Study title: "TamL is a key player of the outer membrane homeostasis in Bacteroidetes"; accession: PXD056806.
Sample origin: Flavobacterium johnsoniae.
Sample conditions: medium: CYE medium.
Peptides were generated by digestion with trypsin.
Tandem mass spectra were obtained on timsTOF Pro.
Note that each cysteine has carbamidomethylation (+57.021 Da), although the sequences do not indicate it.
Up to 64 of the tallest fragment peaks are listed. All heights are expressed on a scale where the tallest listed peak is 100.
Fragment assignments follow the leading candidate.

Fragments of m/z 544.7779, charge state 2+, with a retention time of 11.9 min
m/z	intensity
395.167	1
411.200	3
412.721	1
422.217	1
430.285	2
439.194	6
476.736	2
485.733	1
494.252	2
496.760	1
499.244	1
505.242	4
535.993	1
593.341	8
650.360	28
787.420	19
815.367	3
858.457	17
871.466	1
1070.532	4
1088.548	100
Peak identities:
485.733  y(9)-NH3++
494.252  y(9)++
787.420  y(7)
858.457  y(8)
1088.548  p
Candidates, best first:
1. TEAAM[Oxidation]THLAK [highly likely]
Chemical formula: C45H77N13O16S
Share of listed intensity explained: 67%
Bond coverage: 3 of 9
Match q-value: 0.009
Observed mass: 1087.541 Da
Residues whose order the peaks leave open: A4-K10